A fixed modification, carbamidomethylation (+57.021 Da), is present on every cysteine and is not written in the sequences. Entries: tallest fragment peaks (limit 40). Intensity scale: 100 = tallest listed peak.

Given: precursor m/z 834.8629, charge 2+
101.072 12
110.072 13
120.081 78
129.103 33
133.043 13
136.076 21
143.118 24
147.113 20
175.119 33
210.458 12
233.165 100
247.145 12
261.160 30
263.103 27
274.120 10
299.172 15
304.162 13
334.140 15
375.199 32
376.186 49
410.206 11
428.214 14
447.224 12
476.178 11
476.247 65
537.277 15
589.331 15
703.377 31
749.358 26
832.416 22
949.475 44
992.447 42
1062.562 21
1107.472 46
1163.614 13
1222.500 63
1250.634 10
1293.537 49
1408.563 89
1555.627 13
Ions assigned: y_1 175.119 | y_2 304.162 | y_3 375.199 | y_4 476.247 | y_5 589.331 | y_6 703.377 | y_7 832.416 | y_8 992.447 | y_9 1107.472 | y_10 1222.500 | y_11 1293.537 | y_12 1408.563 | y_13 1555.627 | b_2 261.160 | b_3 376.186 | b_4 447.224 | a_2 233.165 | int(FD) 263.103 | int(FDA) 334.140 | Imm-F 120.081 | Imm-C(cam) 133.043
Hits:
- IFDADDCENITAER, very high
Mods: only the fixed ones | Molecular formula: C68H105N19O28S | Theoretical neutral mass: 1667.7097 Da | Explained intensity: 71% | Backbone bonds with an ion: 13 of 13 | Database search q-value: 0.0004 | Measured neutral mass: 1667.711 Da | Residues whose order the peaks leave open: none

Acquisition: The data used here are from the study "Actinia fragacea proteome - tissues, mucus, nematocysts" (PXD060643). Organism(s): Actinia fragacea. Recorded for this sample: extract: SDT buffer protein extract, trypsin digest. enzyme=trypsin. Setup: Q Exactive HF, HCD.